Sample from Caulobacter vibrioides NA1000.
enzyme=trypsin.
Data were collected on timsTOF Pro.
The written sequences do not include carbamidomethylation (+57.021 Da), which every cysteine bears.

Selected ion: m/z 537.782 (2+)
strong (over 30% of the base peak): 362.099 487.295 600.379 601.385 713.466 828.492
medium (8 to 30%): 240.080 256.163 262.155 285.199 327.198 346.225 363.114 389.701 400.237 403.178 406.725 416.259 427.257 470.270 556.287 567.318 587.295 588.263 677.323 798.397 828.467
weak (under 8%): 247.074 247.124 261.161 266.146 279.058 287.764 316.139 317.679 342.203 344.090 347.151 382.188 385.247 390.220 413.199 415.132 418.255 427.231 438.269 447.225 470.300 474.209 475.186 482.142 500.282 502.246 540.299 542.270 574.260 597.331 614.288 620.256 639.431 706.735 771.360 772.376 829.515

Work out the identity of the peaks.
247.074 is b2, 256.163 is LAA internal, 344.090 is b3-H2O, 362.099 is b3, 416.259 is y4, 470.270 is y5-NH3, 475.186 is b4, 487.295 is y5, 588.263 is b5, 600.379 is y6, 713.466 is y7, 828.492 is y8

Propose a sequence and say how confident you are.
DMDLLAALGR
Confidence: 99%

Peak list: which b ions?
b2, b3, b4 and b5.

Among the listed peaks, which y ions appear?
y4, y5, y6, y7 and y8.